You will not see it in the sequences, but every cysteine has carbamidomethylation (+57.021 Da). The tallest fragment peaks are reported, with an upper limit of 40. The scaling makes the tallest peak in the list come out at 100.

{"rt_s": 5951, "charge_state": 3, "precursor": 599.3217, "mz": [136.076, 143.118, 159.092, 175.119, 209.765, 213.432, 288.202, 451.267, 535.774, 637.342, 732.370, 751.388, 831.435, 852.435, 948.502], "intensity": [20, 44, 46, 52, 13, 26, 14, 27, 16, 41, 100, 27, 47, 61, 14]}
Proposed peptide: LRDFAEVLTNWYIR
Estimated confidence: 0.99
Intensity explained: 82%
Bonds covered: 8 of 13
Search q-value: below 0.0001
Observed mass: 1794.943 Da
Residues the ladder does not order: L1-E6
Marked peaks: 136.076 -> imm(Y) | 159.092 -> imm(W) | 175.119 -> y1 | 288.202 -> y2 | 451.267 -> y3 | 637.342 -> y4 | 732.370 -> b6 | 751.388 -> y5 | 831.435 -> b7 | 852.435 -> y6 | 948.502 -> y7-NH3

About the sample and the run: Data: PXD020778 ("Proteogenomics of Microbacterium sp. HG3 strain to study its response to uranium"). Origin (species): Microbacterium sp. Conditions of this sample: strain: HG3. Protein cleavage by trypsin. The measurements were made on Q Exactive HF.